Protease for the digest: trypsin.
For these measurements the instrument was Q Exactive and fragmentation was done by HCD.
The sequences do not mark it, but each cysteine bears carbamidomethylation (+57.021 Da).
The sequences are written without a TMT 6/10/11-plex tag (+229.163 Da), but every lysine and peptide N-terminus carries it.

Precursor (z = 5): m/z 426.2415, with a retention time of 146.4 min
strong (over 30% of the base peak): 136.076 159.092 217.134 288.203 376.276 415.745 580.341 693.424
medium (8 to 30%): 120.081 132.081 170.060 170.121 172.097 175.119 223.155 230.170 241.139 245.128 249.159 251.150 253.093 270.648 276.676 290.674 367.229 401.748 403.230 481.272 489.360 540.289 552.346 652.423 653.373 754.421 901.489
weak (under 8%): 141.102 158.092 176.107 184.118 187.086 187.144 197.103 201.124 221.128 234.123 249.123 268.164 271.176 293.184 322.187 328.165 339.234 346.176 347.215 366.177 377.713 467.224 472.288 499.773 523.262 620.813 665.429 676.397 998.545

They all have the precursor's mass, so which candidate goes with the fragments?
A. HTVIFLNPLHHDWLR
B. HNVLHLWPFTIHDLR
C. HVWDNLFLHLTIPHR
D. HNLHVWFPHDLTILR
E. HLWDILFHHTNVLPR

Option B: HNVLHLWPFTIHDLR. For the b and y ions, the match counts are 4 for A, 21 for B, 3 for C, 8 for D and 3 for E.

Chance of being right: 0.99
Peaks accounted for:
* 175.12 = y1 +R
* 288.20 = y2 +L
* 403.23 = y3 +D
* 540.29 = y4 +H
* 270.65 = y4 2+
* 653.37 = y5 +I
* 754.42 = y6 +T
* 377.71 = y6 2+
* 901.49 = y7 +F
* 998.55 = y8 +P
* 499.77 = y8 2+
* 367.23 = b1 +H
* 184.12 = b1 2+
* 481.27 = b2 +N
* 241.14 = b2 2+
* 580.34 = b3 +V
* 290.67 = b3 2+
* 693.42 = b4 +L
* 347.22 = b4 2+
* 415.75 = b5 2+ +H
* 472.29 = b6 2+ +L
* 158.09 = y1-NH3
* 271.18 = y2-NH3
* 523.26 = y4-NH3
* 676.40 = b4-NH3
* 339.23 = a1
* 552.35 = a3
* 665.43 = a4
* 217.13 = int(PF-CO)
* 221.13 = int(FT-CO)
* 223.16 = int(LH-CO)
* 245.13 = int(PF)
* 249.12 = int(FT)
* 251.15 = int(LH)
* 253.09 = int(HD)
* 328.17 = int(PFT-H2O)
* 346.18 = int(PFT)
* 366.18 = int(IHD)
* 467.22 = int(TIHD)
* 120.08 = immonium F
* 159.09 = immonium W
* 230.17 = whole tag